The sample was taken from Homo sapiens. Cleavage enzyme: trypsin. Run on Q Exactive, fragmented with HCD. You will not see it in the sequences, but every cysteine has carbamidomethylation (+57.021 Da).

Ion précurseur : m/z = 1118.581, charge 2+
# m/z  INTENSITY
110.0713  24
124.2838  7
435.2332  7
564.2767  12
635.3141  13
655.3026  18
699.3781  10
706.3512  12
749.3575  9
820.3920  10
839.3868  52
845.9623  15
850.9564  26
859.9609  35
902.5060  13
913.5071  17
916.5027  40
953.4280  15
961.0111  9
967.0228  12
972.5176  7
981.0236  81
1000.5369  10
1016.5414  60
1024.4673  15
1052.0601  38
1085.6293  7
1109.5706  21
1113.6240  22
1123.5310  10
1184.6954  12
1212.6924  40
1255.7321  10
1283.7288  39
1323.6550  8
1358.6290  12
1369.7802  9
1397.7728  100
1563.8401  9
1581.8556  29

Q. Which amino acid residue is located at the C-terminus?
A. Residue: aspartate (D).

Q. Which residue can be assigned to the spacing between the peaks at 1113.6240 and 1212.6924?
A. Observed difference: 99.0684. Matching residue: valine (V). Residue mass: 99.0684.

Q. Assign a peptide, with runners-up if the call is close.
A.
  VTDRNITLSLVANPSHLEAAD, 99%

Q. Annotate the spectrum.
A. 110.07 is immonium H | 435.23 is int(PSHL) | 564.28 is int(PSHLE) | 635.31 is int(PSHLEA) | 655.30 is y6 | 699.38 is b6 | 839.39 is y8 | 850.96 is b16-H2O++ | 859.96 is b16++ | 913.51 is b8 | 916.50 is b17++ | 953.43 is y9 | 961.01 is y18++ | 972.52 is b18-NH3++ | 981.02 is b18++ | 1000.54 is b9 | 1016.54 is b19++ | 1024.47 is y10 | 1052.06 is b20++ | 1085.63 is a10 | 1109.57 is precursor-H2O++ | 1113.62 is b10 | 1123.53 is y11 | 1184.70 is a11 | 1212.69 is b11 | 1255.73 is a12 | 1283.73 is b12 | 1323.66 is y13 | 1369.78 is a13 | 1397.77 is b13 | 1563.84 is b15-H2O | 1581.86 is b15